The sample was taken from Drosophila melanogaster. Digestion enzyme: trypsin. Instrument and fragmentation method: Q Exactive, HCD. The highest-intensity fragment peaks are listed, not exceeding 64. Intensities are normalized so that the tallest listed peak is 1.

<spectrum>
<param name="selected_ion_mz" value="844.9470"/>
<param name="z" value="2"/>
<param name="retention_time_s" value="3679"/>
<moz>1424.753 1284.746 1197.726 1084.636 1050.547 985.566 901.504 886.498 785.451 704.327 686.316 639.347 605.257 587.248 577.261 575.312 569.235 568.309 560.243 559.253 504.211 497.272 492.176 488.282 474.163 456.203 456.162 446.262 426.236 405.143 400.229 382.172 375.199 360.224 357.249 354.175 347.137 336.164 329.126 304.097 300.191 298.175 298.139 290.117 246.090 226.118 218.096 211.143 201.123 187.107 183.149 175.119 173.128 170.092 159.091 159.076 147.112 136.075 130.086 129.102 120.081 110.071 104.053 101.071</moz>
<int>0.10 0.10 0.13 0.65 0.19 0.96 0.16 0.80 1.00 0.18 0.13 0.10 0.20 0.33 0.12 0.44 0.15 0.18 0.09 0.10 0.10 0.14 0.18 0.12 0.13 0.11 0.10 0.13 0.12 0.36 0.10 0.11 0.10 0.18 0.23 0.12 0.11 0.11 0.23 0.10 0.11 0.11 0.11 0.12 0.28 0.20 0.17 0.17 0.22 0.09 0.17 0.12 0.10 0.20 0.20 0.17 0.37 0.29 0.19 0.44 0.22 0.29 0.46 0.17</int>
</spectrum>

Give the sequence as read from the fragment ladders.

Precursor (2+) at m/z 844.9470: neutral mass 1687.879 Da.

y series read C-terminus first; origin at water plus a proton (19.018):
y1 147.112: +128.094 = K
y(n) 360.224: +213.112 = a gap that fits G + R, or N + V (order open)
y(n) 488.282: +128.058 = Q
y(n) 575.312: +87.030 = S
y(n) 785.451: +210.139 = a gap that fits L/I + P (order open)
y(n) 886.498: +101.047 = T
y(n) 985.566: +99.068 = V
y(n) 1084.636: +99.070 = V
y(n) 1197.726: +113.090 = L/I
y(n) 1284.746: +87.020 = S
MH+ - last y ion: 404.14 = a stretch of undetermined residues

b-ion series, N-terminus onward, starting at 1.007 (a proton):
b2 159.076: +158.069 = a gap that fits A + S, or G + T (order open)
b3 290.117: +131.041 = M
b4 405.143: +115.026 = D
b5 492.176: +87.033 = S
b6 605.257: +113.081 = L/I
b7 704.327: +99.070 = V

Reading, N- to C-terminus: [gap 158.069]MDSLVVT[gap 210.139]SQ[gap 213.112]K (unresolved stretches are given as masses). L is written for L/I.

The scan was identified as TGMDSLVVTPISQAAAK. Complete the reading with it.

- TG: calculated 158.069, observed 158.069
- PI: calculated 210.137, observed 210.139
- AAA: calculated 213.111, observed 213.112
The peptide's calculated mass is 1687.881 Da.

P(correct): 99%
What each peak is:
* 101.07 = Imm-Q
* 104.05 = Imm-M
* 129.10 = y1-H2O
* 130.09 = y1-NH3
* 147.11 = y1
* 159.08 = b2
* 183.15 = internal PI-CO
* 201.12 = y2-NH3
* 211.14 = internal PI
* 290.12 = b3
* 298.18 = internal VTP
* 300.19 = internal SLV
* 304.10 = internal GMD
* 360.22 = y4
* 405.14 = b4
* 426.24 = internal PISQ
* 474.16 = b5-H2O
* 488.28 = y5
* 492.18 = b5
* 497.27 = internal PISQA
* 568.31 = internal PISQAA
* 575.31 = y6
* 577.26 = a6
* 587.25 = b6-H2O
* 605.26 = b6
* 686.32 = b7-H2O
* 704.33 = b7
* 785.45 = y8
* 886.50 = y9
* 985.57 = y10
* 1084.64 = y11
* 1197.73 = y12
* 1284.75 = y13